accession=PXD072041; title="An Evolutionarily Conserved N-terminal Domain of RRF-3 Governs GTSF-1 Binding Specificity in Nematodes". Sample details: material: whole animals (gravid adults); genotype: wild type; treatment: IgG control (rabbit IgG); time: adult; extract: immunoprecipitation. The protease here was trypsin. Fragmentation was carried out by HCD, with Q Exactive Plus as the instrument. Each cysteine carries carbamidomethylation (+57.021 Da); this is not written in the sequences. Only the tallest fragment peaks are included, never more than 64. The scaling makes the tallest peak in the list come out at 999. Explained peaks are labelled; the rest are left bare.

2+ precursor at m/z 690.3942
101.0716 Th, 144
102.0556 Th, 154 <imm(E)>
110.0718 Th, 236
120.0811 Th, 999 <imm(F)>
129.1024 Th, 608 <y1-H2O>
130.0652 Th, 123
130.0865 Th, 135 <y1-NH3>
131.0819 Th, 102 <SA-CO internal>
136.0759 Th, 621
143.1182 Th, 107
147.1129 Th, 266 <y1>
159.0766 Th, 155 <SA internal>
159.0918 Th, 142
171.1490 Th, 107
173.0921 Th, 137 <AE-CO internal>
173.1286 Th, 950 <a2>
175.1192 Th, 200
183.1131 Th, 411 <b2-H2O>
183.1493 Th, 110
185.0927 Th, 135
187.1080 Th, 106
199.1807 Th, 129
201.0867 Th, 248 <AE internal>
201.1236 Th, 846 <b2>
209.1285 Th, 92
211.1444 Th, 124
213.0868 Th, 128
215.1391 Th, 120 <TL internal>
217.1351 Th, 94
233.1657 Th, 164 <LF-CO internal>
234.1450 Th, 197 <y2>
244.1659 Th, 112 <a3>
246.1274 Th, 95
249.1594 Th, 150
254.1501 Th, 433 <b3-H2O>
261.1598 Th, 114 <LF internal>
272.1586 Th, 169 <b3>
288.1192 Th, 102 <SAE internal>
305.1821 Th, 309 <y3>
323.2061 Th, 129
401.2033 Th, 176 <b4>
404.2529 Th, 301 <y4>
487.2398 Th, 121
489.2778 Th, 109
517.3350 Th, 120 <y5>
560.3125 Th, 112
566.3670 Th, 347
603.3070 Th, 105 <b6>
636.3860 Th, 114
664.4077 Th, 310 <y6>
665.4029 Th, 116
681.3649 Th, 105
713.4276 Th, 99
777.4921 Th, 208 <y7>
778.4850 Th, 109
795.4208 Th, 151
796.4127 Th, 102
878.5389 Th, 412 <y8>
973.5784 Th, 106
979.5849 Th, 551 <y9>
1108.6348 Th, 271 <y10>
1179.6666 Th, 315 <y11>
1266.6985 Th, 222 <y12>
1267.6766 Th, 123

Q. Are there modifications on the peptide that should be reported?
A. None.

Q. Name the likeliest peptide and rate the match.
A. LSAETTLFIVASK, probability 0.99

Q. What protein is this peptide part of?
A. Glucose-6-phosphate isomerase (WBGene00112519, A0A2A6CCS4, Pristionchus pacificus), residues 526 to 538.

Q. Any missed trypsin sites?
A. No missed cleavages.

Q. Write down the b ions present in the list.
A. b2, b3, b4 and b6.